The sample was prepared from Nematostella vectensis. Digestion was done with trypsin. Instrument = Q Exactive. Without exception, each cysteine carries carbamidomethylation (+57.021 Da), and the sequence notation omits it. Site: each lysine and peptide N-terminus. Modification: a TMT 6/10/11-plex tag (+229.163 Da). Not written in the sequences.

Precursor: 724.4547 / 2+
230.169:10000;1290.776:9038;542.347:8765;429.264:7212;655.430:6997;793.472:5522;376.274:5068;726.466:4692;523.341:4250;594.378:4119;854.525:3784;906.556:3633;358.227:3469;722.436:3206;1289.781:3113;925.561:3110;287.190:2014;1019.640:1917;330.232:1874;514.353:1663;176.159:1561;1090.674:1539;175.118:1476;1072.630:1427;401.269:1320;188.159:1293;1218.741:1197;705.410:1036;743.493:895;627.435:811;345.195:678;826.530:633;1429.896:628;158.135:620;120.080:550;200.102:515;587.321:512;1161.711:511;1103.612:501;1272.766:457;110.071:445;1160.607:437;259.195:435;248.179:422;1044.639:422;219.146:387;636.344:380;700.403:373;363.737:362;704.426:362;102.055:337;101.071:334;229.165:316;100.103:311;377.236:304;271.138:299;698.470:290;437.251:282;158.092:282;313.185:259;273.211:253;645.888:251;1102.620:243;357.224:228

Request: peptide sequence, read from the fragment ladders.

The neutral mass calculated from the precursor m/z 724.4547 and charge 2+ is 1446.895 Da.

Reading from the C-terminal end, the y series starts at water plus a proton (19.018):
y1 376.274: +357.256 = K(+229.16)
y2 523.341: +147.067 = F
y3 594.378: +71.037 = A
y4 722.436: +128.058 = Q
y5 793.472: +71.036 = A
y6 906.556: +113.084 = L/I
y7 1019.640: +113.084 = L/I
y8 1090.674: +71.034 = A
y9 1161.711: +71.037 = A
MH+ - last y ion: 286.19 = G with the terminal +229.16

We read the b series from the N-terminus, starting from a proton (1.007):
b1 287.190: +286.183 = G with the terminal +229.16
b2 358.227: +71.037 = A
b3 429.264: +71.037 = A
b4 542.347: +113.083 = L/I
b5 655.430: +113.083 = L/I
b6 726.466: +71.036 = A
b7 854.525: +128.059 = Q
b8 925.561: +71.036 = A
b9 1072.630: +147.069 = F
Whole peptide (MH+, less water) minus the last b ion: 357.26 = K(+229.16)

This spectrum was matched to GAALLAQAFK, which has a computed mass of 1446.896 Da. Note that the steps do not separate L from I.

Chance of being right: 99%
Identified fragments: y1 376.274 | y2 523.341 | y3 594.378 | y4 722.436 | y5 793.472 | y6 906.556 | y7 1019.640 | y8 1090.674 | y9 1161.711 | b1 287.190 | b2 358.227 | b3 429.264 | b4 542.347 | b5 655.430 | b6 726.466 | b7 854.525 | b8 925.561 | b9 1072.630 | y4-18 704.426 | y4-17 705.410 | a1 259.195 | a2 330.232 | a3 401.269 | a4 514.353 | a5 627.435 | a6 698.470 | a7 826.530 | a9 1044.639 | int(AQ) 200.102 | int(AQA) 271.138 | int(LAQ) 313.185 | immonium Q 101.071 | immonium F 120.080 | cleaved tag 230.169